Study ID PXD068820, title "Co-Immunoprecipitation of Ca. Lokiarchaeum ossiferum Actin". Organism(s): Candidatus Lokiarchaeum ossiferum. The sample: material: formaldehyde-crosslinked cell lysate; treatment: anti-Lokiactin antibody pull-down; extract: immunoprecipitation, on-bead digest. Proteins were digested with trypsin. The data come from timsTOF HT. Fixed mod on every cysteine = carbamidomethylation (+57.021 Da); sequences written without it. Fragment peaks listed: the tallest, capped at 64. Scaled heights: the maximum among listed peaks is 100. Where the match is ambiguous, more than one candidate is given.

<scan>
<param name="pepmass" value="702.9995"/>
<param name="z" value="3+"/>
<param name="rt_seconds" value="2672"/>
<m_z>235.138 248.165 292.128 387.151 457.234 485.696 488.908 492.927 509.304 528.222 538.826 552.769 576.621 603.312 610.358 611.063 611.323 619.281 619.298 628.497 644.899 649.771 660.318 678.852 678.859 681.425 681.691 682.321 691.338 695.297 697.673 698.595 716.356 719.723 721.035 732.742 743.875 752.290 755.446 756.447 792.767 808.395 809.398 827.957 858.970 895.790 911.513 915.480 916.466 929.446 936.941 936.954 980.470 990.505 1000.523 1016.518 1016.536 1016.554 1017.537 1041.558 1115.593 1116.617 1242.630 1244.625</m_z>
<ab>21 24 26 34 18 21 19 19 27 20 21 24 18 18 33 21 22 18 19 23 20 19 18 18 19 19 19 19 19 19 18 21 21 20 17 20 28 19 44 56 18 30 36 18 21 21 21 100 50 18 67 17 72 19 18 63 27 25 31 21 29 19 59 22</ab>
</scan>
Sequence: FSEQEMLSDETLSTSFKK 99%
Modifications: none | Calculated mass: 2105.9827 Da | Matched intensity: 18% | From protein: MPN domain-containing protein (NEF87_002993, A0ABY6HT66) | Taxon: Candidatus Lokiarchaeum | Measured neutral mass: 2105.977 Da
Fragment annotation: 509.30: y4, 610.36: y5, 911.51: y8, 1242.63: y11, 743.88: y13^2+, 808.40: y14^2+, 936.95: y16^2+, 980.47: y17^2+, 752.29: b6